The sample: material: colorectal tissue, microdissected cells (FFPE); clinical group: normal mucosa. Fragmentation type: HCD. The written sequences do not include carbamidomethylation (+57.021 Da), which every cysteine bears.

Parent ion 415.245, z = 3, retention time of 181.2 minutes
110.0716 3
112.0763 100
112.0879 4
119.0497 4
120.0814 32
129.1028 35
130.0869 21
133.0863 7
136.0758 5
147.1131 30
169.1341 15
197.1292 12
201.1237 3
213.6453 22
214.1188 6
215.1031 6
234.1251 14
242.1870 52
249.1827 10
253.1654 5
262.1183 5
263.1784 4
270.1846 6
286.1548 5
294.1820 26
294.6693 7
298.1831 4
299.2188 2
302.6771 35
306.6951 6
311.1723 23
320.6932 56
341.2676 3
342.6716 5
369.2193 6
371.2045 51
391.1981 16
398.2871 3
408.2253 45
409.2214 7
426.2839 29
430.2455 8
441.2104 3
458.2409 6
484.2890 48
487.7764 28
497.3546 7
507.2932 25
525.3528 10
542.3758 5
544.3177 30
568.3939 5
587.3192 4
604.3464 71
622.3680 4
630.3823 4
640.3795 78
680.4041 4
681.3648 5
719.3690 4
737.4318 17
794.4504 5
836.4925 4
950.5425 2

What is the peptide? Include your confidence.
* (carb)-ILRVDPVNFK, probability 99%

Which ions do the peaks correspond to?
y1 +K (147.1131); y2 +F (294.1820); y3 +N (408.2253); y4 +V (507.2932); y5 +P (604.3464); y5^2+ (302.6771); y6 +D (719.3690); y8^2+ +RV (487.7764); y9^2+ +L (544.3177); b2 +(carb)-IL (270.1846); b3 +R (426.2839); b3^2+ (213.6453); b4 +V (525.3528); b4^2+ (263.1784); b5 +D (640.3795); b5^2+ (320.6932); b6 +P (737.4318); b6^2+ (369.2193); b7 +V (836.4925); b8 +N (950.5425); y1-17 (130.0869); y3-17 (391.1981); y5-17 (587.3192); b5-18 (622.3680); a1 (129.1028); a2 (242.1870); a3 (398.2871); a4 (497.3546); int. PV-28 (169.1341); int. PV (197.1292); int. VN (214.1188); int. VD (215.1031); int. NF-28 (234.1251); int. NF (262.1183); int. PVN (311.1723); int. RVD (371.2045); int. PVNF (458.2409); int. LRVD (484.2890); immonium R-17 (112.0879); immonium F (120.0814)